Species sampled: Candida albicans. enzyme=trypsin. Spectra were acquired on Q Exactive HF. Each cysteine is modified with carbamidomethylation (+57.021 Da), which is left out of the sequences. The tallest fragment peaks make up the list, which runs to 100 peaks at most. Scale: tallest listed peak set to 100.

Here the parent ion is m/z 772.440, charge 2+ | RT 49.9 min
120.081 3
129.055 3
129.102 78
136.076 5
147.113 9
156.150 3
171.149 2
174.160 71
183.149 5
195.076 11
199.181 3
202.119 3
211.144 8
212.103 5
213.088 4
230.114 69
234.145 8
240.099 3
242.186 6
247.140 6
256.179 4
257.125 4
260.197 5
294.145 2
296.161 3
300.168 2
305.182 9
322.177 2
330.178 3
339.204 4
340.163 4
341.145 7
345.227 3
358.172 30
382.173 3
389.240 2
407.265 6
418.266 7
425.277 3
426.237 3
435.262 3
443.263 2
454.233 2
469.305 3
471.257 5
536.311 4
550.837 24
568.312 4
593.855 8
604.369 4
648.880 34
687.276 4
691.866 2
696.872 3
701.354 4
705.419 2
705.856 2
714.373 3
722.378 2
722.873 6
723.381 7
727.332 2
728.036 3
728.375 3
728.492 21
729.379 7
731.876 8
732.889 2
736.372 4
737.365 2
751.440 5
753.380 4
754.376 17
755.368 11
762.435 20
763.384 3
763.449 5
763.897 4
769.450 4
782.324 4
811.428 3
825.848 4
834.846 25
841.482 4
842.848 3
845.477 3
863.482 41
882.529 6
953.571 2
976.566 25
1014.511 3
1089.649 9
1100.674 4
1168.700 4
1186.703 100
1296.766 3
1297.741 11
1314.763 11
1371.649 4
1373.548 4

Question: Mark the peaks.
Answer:
y1 +K 147.113
y2 +S 234.145
y3 +A 305.182
y4 +I 418.266
y6 +SV 604.369
y7 +T 705.419
y8 +G 762.435
y9 +T 863.482
y10 +I 976.566
y11 +I 1089.649
y12 +P 1186.703
y12²⁺ 593.855
y13 +Q 1314.763
b2 +TQ 230.114
b3 +Q 358.172
b5 +PI 568.312
y1-H2O 129.102
y9-H2O 845.477
y12-H2O 1168.700
y13-NH3 1297.741
y13-H2O²⁺ 648.880
b2-H2O 212.103
b2-NH3 213.088
b3-H2O 340.163
b3-NH3 341.145
a2 202.119
a3 330.178
int PI-CO 183.149
int PI 211.144
int QQ 257.125
int QPI 339.204
int PIIT 425.277

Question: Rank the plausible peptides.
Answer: TQQPIITGTSVIASK
Confidence: 0.99